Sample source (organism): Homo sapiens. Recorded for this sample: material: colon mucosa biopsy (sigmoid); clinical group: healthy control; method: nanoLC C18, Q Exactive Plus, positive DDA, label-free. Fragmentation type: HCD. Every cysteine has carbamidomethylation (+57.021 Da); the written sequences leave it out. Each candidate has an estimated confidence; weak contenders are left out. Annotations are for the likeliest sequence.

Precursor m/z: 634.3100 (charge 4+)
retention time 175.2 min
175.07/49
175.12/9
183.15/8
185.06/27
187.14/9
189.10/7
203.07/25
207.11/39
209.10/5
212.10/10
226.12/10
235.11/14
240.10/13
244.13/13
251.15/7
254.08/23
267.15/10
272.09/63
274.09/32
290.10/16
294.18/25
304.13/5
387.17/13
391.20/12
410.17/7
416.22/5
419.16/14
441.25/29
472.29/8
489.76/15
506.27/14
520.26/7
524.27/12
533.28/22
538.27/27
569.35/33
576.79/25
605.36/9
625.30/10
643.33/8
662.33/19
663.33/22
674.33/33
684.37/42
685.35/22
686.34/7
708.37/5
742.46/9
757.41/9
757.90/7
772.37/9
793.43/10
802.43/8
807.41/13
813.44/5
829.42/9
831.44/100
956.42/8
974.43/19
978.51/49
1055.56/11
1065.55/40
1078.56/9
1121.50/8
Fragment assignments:
ion	m/z
y2	294.18
y3	441.25
y4	569.35
y5	684.37
y6	831.44
y6²⁺	416.22
y7	978.51
y7²⁺	489.76
y8	1065.55
y8²⁺	533.28
y9²⁺	576.79
y8-H2O²⁺	524.27
internal DSS-H2O	272.09
internal DSS	290.10
internal FFD	410.17
internal FFDK	538.27
ID: ETGGAGGEAPSKPKDSSFFDKFFK (0.90)
Calculated monoisotopic mass: 2533.2125 Da
Error: -0.6 ppm
Share of listed intensity explained: 44%
Bond coverage: 8 of 23
Source protein: Breast carcinoma-amplified sequence 1 (BCAS1, O75363)
Position in protein: 176-199
Protein's organism: Homo sapiens